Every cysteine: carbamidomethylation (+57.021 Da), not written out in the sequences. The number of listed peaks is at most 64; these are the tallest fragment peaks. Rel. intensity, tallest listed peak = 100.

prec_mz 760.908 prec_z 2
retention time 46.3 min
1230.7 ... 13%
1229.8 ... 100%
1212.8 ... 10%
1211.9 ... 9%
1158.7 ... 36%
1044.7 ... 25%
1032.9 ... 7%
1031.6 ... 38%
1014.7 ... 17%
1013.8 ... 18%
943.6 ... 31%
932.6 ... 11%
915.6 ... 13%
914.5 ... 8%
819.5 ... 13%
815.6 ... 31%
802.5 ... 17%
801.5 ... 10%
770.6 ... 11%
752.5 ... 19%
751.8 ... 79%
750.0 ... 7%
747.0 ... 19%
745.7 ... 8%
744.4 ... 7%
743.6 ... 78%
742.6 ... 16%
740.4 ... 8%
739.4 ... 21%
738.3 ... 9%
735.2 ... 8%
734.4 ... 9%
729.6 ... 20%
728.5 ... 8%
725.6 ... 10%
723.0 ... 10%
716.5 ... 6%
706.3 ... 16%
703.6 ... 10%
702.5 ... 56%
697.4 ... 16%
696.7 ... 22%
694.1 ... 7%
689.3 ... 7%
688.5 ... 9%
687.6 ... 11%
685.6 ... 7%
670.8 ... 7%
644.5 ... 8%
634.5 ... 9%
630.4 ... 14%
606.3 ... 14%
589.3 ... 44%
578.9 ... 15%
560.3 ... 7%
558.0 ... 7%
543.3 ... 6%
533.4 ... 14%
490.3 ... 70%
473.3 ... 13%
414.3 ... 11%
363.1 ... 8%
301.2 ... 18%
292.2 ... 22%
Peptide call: YQANTQILVNQTK (99%)
Chemical formula: C66H109N19O22; Monoisotopic mass: 1519.7995 Da; Matched intensity: 55%; Cleavages seen: 8 of 12; Protein match: Capsular polysaccharide type 5 biosynthesis protein cap5A (cap5A, P95695); Protein's organism: Staphylococcus aureus; Precursor neutral mass: 1519.801 Da; Order taken from the database: Y1-Q2, N10-K13
Annotated peaks: [(292.2, "b2"), (363.1, "b3"), (473.3, "y4-NH3"), (490.3, "y4"), (560.3, "b5-H2O"), (589.3, "y5"), (685.6, "y6-NH3"), (702.5, "y6"), (703.6, "y6 M+1"), (706.3, "b6"), (751.8, "p-H2O++"), (801.5, "b7-H2O"), (802.5, "b7-NH3"), (815.6, "y7"), (819.5, "b7"), (914.5, "b8-H2O"), (932.6, "b8"), (943.6, "y8"), (1031.6, "b9"), (1044.7, "y9"), (1158.7, "y10"), (1229.8, "y11"), (1230.7, "y11 M+1")]

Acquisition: The sample was obtained from Staphylococcus aureus subsp. aureus str. Newman. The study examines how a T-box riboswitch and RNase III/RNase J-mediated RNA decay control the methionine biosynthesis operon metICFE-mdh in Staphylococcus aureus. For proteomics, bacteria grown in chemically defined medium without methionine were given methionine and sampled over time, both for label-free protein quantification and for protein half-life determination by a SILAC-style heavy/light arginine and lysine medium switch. Sample details: strain: Newman; material: cells; medium: chemically defined medium without methionine; treatment: methionine addition after methionine deprivation; dose: 10 mM methionine; time: 60 min after methionine addition; method: Orbitrap Elite, label-free. Digestion was done with trypsin. Tandem mass spectra were obtained by CID. Expect fragment mass errors of up to 0.5 m/z.